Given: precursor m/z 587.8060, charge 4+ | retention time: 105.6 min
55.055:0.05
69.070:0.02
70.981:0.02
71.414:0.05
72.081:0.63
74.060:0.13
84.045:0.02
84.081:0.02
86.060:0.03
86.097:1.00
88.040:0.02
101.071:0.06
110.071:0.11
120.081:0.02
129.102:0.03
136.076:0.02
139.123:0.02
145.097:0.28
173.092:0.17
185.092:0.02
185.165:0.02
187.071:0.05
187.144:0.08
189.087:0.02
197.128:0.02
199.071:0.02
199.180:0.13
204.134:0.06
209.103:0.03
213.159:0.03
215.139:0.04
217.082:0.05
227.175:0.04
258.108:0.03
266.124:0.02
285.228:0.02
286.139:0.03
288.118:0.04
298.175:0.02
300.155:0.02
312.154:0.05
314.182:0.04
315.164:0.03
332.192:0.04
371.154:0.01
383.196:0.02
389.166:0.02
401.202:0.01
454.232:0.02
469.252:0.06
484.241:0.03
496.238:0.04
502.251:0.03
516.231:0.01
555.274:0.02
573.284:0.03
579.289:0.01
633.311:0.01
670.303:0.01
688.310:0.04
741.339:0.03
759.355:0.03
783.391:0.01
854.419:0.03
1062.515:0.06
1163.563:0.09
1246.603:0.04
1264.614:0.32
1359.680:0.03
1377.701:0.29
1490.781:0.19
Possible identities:
- TADTLADAVLITTAHAWQHQGK (99%)
Calculated monoisotopic mass: 2347.1921 Da | Intensity explained: 92% | Organism: Escherichia coli | Residues the ladder does not order: T1-A2, W17-Q18
Assigned peaks: immonium V at 72.081, y1++ at 74.060, immonium Q-NH3 at 84.045, immonium K-NH3 at 84.081, immonium L/I at 86.097, immonium D at 88.040, immonium Q at 101.071, immonium H at 110.071, y1-H2O at 129.102, a2 at 145.097, b2 at 173.092, int(VL-CO) at 185.165, int(AD) at 187.071, int(TL-CO) at 187.144, int(DT-CO) at 189.087, int(TL-H2O) at 197.128, int(DT-H2O) at 199.071, int(LI-CO) at 199.180, y2 at 204.134, int(AH) at 209.103, int(VL) at 213.159, int(TL) at 215.139, int(DT) at 217.082, int(LI) at 227.175, int(ADA) at 258.108, int(QH) at 266.124, int(DAV) at 286.139, b3 at 288.118, int(LAD) at 300.155, y3-H2O at 314.182, y3-NH3 at 315.164, y3 at 332.192, b4-H2O at 371.154, b4 at 389.166, int(ADTL) at 401.202, y4 at 469.252, b5-H2O at 484.241, y8++ at 496.238, b5 at 502.251, b6-H2O at 555.274, b6 at 573.284, b7-H2O at 670.303, b7 at 688.310, b8-H2O at 741.339, b8 at 759.355, y6 at 783.391, y7 at 854.419, y9 at 1062.515, y10 at 1163.563, y11-H2O at 1246.603, y11 at 1264.614, y12-H2O at 1359.680, y12 at 1377.701, y13 at 1490.781

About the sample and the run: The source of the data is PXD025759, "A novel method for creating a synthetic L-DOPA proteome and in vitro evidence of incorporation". Organism(s): Homo sapiens. Recorded for this sample: strain: SH-SY5Y; material: cell lysate tryptic digest (pooled, untreated cells); treatment: tyrosinase conversion; dose: tyrosinase:peptide 10:1. Cleaved with trypsin. Run on Q Exactive.